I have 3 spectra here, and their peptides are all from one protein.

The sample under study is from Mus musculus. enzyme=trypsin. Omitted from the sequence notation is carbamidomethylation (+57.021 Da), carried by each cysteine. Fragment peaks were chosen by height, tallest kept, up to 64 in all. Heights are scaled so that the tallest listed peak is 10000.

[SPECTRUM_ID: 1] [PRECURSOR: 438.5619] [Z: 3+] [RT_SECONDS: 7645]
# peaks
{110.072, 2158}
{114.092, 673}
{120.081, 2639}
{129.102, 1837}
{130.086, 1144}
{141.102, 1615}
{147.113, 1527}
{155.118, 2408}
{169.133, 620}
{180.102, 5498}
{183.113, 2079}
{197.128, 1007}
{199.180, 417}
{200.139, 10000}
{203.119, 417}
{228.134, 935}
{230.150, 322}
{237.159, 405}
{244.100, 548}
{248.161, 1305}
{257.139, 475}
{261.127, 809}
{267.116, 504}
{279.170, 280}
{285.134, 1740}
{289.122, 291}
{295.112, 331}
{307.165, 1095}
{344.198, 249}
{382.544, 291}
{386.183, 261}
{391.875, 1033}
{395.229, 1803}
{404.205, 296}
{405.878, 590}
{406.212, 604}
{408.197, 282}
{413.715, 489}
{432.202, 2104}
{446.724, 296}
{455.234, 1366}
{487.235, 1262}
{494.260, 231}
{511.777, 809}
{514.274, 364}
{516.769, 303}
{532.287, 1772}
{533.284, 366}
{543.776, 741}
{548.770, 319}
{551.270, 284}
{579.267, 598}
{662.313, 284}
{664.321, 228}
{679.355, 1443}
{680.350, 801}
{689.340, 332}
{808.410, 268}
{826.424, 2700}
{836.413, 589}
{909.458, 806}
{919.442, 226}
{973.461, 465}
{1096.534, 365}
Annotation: 147.113 (y1) | 248.161 (y2) | 395.229 (y3) | 532.287 (y4) | 679.355 (y5) | 826.424 (y6) | 413.715 (y6^2) | 973.461 (y7) | 487.235 (y7^2) | 543.776 (y8^2) | 228.134 (b2) | 919.442 (b7) | 129.102 (y1-18) | 130.086 (y1-17) | 230.150 (y2-18) | 514.274 (y4-18) | 808.410 (y6-18) | 909.458 (y7-64) | 455.234 (y7-64^2) | 511.777 (y8-64^2) | 200.139 (a2) | 257.139 (int FH-28) | 261.127 (int LM(ox)) | 267.116 (int M(ox)F-28) | 285.134 (int FH) | 295.112 (int M(ox)F) | 386.183 (int HFT) | 408.197 (int LM(ox)F) | 432.202 (int FFH) | 579.267 (int FFHF) | 110.072 (immonium H) | 120.081 (immonium F)
Rank 1: NILM(ox)FFHFTK, 0.99

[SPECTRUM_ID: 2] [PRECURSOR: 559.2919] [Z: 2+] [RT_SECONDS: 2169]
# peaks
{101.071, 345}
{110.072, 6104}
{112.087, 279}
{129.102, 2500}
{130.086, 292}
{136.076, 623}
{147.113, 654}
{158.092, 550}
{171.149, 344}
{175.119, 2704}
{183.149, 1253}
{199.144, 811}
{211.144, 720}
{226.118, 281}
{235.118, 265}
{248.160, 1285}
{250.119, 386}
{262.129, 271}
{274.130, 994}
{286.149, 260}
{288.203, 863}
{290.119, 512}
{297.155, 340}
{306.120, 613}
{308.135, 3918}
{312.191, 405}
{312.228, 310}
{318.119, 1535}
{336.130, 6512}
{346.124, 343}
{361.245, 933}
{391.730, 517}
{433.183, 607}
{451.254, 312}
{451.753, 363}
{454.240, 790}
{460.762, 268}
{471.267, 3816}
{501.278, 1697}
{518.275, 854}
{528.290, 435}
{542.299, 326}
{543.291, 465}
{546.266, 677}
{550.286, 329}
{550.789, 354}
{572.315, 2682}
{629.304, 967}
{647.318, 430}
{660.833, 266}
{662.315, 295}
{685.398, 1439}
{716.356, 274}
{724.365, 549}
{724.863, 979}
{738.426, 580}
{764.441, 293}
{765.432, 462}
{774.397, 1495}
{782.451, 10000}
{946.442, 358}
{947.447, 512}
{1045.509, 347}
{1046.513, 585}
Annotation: 175.119 (y1) | 471.267 (y4) | 572.315 (y5) | 685.398 (y6) | 782.451 (y7) | 391.730 (y7^2) | 336.130 (b3) | 433.183 (b4) | 546.266 (b5) | 647.318 (b6) | 158.092 (y1-17) | 286.149 (y2-17) | 454.240 (y4-17) | 764.441 (y7-18) | 765.432 (y7-17) | 451.254 (y8-18^2) | 318.119 (b3-18) | 629.304 (b6-18) | 308.135 (a3) | 518.275 (a5) | 550.286 (p-18^2) | 183.149 (int PL-28) | 211.144 (int PL) | 235.118 (int HP) | 297.155 (int PAQ) | 312.191 (int PLT) | 101.071 (immonium Q) | 110.072 (immonium H) | 112.087 (immonium R-17) | 550.789 (p-18^2 13C)
Rank 1: (pyro)-QSHPLTPAQR, 0.99

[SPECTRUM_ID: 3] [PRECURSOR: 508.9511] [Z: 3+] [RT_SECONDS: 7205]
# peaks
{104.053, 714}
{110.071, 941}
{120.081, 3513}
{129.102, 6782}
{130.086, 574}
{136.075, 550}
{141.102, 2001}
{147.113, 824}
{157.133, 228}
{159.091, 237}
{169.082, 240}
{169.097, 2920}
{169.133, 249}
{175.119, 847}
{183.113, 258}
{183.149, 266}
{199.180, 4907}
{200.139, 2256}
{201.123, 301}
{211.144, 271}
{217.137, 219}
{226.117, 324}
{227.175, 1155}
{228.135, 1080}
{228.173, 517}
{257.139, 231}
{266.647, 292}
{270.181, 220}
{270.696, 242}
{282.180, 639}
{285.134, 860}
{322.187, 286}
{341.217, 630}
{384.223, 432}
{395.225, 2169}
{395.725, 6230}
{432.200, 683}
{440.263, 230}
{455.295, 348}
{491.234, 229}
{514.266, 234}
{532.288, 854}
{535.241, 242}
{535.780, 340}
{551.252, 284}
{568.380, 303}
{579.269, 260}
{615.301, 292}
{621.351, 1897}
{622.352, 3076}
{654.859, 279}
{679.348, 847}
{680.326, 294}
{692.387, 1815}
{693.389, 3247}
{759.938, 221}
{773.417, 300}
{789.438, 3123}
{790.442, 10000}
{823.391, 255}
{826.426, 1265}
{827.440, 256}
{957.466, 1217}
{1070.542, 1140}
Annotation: 147.113 (y1) | 395.225 (y3) | 532.288 (y4) | 266.647 (y4^2) | 679.348 (y5) | 826.426 (y6) | 957.466 (y7) | 1070.542 (y8) | 535.780 (y8^2) | 228.173 (b2) | 455.295 (b4) | 568.380 (b5) | 129.102 (y1-18) | 130.086 (y1-17) | 211.144 (b2-17) | 341.217 (int NIL) | 432.200 (int FFH) | 579.269 (int FFHF) | 104.053 (immonium M) | 110.071 (immonium H) | 120.081 (immonium F)
Rank 1: VKNILMFFHFTK, 0.99

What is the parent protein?
UDP-glucuronosyltransferase 3A1 (Ugt3a1, Q3UP75).

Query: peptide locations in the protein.
VKNILMFFHFTK (201-212), NILMFFHFTK (203-212), QSHPLTPAQR (445-454).

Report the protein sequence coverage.
The coverage comes to 22 of 523 residues, or 4%.